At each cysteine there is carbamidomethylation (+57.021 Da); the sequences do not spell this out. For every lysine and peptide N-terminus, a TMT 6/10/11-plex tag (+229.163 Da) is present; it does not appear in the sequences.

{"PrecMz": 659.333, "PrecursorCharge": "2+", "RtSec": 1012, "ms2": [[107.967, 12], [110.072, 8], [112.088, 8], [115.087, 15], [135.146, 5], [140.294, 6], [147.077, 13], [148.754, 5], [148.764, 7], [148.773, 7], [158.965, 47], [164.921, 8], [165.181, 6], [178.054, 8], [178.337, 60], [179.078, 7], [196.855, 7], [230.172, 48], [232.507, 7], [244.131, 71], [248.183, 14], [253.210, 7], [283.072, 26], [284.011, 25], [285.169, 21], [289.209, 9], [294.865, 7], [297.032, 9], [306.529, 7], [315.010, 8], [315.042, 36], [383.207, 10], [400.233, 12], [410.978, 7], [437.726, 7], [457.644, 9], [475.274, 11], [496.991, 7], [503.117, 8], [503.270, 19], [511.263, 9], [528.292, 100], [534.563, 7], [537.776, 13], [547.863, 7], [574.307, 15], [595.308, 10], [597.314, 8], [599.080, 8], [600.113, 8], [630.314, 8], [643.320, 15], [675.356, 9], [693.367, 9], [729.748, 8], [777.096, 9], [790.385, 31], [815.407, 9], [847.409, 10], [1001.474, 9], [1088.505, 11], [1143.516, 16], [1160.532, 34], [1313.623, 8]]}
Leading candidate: SGEATDGARPQ
Probability correct: 99%
Other candidates: none in contention
Calculated monoisotopic mass: 1316.6523 Da | Intensity explained: 45% | Bonds covered: 9 of 10 | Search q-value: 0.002 | Protein: Chromogranin-A (CHGA, P10645) | Location: 142-152 | Species: Homo sapiens | Measured neutral mass: 1316.651 Da | Termini: one end was not made by the enzyme
Fragment matches:
* 147.077 = y1
* 244.131 = y2
* 400.233 = y3
* 528.292 = y5
* 643.320 = y6
* 815.407 = y8
* 1001.474 = y10
* 503.270 = b3
* 574.307 = b4
* 675.356 = b5
* 790.385 = b6
* 847.409 = b7
* 537.776 = b9++
* 383.207 = y3-NH3
* 511.263 = y5-NH3
* 289.209 = a1
* 475.274 = a3
* 285.169 = GAR internal
* 112.088 = imm. R-NH3
* 230.172 = tag ion

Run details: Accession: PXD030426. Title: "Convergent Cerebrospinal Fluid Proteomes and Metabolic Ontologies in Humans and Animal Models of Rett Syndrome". The study covers Homo sapiens and Rattus norvegicus. The sample was digested using trypsin. Acquired on Orbitrap Fusion Lumos with HCD.